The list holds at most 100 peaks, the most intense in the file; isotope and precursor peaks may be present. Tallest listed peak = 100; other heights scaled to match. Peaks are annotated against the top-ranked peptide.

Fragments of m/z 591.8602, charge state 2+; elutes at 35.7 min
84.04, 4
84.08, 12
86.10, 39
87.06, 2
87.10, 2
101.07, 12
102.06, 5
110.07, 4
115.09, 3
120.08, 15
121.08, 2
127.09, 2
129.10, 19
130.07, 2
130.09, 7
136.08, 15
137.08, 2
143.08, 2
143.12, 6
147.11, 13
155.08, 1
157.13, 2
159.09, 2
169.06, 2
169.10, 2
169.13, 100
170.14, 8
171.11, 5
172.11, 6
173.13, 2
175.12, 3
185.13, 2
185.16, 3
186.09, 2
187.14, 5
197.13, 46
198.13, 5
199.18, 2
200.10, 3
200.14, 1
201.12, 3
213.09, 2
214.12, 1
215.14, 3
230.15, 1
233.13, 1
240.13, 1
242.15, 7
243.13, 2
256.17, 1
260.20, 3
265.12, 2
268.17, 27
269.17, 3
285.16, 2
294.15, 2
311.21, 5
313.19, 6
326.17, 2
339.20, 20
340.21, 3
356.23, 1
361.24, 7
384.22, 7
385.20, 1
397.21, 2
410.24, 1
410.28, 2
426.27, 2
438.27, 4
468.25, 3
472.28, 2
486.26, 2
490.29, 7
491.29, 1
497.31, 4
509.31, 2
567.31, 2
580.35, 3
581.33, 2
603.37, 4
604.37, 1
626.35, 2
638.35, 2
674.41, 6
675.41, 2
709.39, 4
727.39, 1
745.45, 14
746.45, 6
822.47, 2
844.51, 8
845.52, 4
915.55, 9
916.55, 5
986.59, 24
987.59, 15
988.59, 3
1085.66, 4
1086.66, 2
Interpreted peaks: y1 +K = 147.11, y2 +I = 260.20, y3 +T = 361.24, y4 +E = 490.29, y5 +I = 603.37, y6 +A = 674.41, y7 +A = 745.45, y8 +V = 844.51, y9 +A = 915.55, y10 +A = 986.59, y11 +V = 1085.66, b2 +PV = 197.13, b3 +A = 268.17, b4 +A = 339.20, b5 +V = 438.27, b6 +A = 509.31, b7 +A = 580.35, b9 +IE = 822.47, y1-H2O = 129.10, y1-NH3 = 130.09, y4-H2O = 472.28, a2 = 169.13, a4 = 311.21, a5 = 410.28, int AA-CO = 115.09, int AA = 143.08, int VA-CO = 143.12, int AI-CO = 157.13, int VA = 171.11, int AI = 185.13, int TI-CO = 187.14, int TI = 215.14, int VAA = 242.15, int IE = 243.13, int AAI = 256.17, int AAVA = 313.19, imm E-H2O = 84.04, imm K-NH3 = 84.08, imm L/I = 86.10, imm E = 102.06, imm L/I isotope = 87.10, a2 isotope = 170.14, b2 isotope = 198.13, b3 isotope = 269.17, b4 isotope = 340.21, y4 isotope = 491.29, y5 isotope = 604.37, y6 isotope = 675.41, y7 isotope = 746.45, y8 isotope = 845.52, y9 isotope = 916.55, y10 isotope = 987.59, y10 2nd isotope = 988.59, y11 isotope = 1086.66
Peptide: PVAAVAAIETIK (prob. 0.99)
PTMs: none; Chemical formula: C54H95N13O16; Calculated monoisotopic mass: 1181.7020 Da; Share of listed intensity explained: 79%; Cleavages seen: 11 of 11; Measured neutral mass: 1181.706 Da; Order not shown by the fragments: none

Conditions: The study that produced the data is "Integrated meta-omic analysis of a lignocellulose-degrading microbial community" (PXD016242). Sample conditions: organism: SEM1b microbial consortium (Ruminiclostridium thermocellum, Coprothermobacter proteolyticus, Methanothermobacter thermautotrophicus and others); material: cells from culture; medium: spruce cellulose medium; time: 23 h. The digesting enzyme was trypsin. These are HCD spectra acquired on Q Exactive.